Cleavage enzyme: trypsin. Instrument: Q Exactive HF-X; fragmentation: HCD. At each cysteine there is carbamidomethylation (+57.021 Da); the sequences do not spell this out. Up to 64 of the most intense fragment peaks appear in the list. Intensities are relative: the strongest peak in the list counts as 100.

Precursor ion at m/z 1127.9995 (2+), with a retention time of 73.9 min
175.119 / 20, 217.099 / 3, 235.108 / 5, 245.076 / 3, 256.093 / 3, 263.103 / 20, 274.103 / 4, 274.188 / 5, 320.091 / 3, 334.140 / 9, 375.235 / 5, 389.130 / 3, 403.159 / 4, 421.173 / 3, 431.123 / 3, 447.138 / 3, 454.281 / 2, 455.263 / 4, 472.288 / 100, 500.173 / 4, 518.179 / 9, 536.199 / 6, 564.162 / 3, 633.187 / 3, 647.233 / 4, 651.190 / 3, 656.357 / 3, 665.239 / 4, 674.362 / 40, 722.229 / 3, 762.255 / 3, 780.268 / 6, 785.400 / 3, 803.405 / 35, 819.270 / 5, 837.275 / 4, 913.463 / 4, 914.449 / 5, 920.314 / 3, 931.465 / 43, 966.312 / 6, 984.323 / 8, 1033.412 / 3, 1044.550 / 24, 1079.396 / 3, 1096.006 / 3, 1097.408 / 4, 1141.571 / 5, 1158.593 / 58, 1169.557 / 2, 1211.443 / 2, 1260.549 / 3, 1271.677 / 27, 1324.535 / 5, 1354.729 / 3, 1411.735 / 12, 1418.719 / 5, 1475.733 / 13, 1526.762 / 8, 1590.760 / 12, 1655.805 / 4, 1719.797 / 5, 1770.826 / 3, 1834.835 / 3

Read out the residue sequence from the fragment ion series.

Precursor m/z 1127.9995 at 2+ works out to 2253.984 Da neutral mass.

Start at 19.018 (water plus a proton) and follow the y series from the C-terminus:
y1 175.119: +156.101 = R
y2 274.188: +99.069 = V
y3 375.235: +101.047 = T
y4 472.288: +97.053 = P
y ion 674.362: +202.074 = a gap consistent with A + M, or D + S
y ion 803.405: +129.043 = E
y ion 931.465: +128.060 = Q
y ion 1044.550: +113.085 = L/I
y ion 1158.593: +114.043 = N
y ion 1271.677: +113.084 = L/I
y ion 1418.719: +147.042 = M(+15.99)
y ion 1475.733: +57.014 = G
y ion 1590.760: +115.027 = D
y ion 1719.797: +129.037 = E
y ion 1834.835: +115.038 = D
What remains between the final y ion and the whole peptide (MH+)? 420.16 = a gap (residues unknown)

From the N-terminus, the b series, with one proton (1.007) as its origin:
b2 263.103: +262.096 = a gap consistent with D + F, or M + M
b3 334.140: +71.037 = A
b4 421.173: +87.033 = S
b5 536.199: +115.026 = D
b6 665.239: +129.040 = E
b7 780.268: +115.029 = D
b9 984.323: +204.055 = a gap consistent with G + M(+15.99)
b10 1097.408: +113.085 = L/I
b11 1211.443: +114.035 = N
b12 1324.535: +113.092 = L/I

These singly charged ions give only part of the sequence: [262.096]ASDEDGM[+15.9949]LNLQE[202.074]PTVR. L = Leu or Ile.

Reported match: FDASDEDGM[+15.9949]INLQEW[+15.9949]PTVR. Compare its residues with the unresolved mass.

FD accounts for the 262.096 gap (calc. 262.095).
W[+15.9949] accounts for the 202.074 gap (calc. 202.074).
Whole peptide: calculated 2253.985 Da, measured 2253.984.

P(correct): 90%
Marked peaks: y1 at 175.12, y2 at 274.19, y3 at 375.24, y4 at 472.29, y5 at 674.36, y6 at 803.41, y7 at 931.47, y8 at 1044.55, y9 at 1158.59, y10 at 1271.68, y11 at 1418.72, y12 at 1475.73, y13 at 1590.76, y14 at 1719.80, y15 at 1834.84, b2 at 263.10, b3 at 334.14, b4 at 421.17, b5 at 536.20, b6 at 665.24, b7 at 780.27, b9 at 984.32, b10 at 1097.41, b11 at 1211.44, b12 at 1324.54, y4-H2O at 454.28, y4-NH3 at 455.26, y5-H2O at 656.36, y6-H2O at 785.40, y9-NH3 at 1141.57, y12-CH4SO at 1411.74, y13-CH4SO at 1526.76, y14-CH4SO at 1655.81, y15-CH4SO at 1770.83, b4-H2O at 403.16, b6-H2O at 647.23, b7-H2O at 762.26, b9-H2O at 966.31, b10-CH4SO at 1033.41, b10-H2O at 1079.40, a2 at 235.11, precursor-CH4SO++ at 1096.01, internal DE at 245.08, internal DAS-H2O at 256.09, internal DAS at 274.10, internal DGM[+15.9949] at 320.09, internal DASD at 389.13, internal SDED at 447.14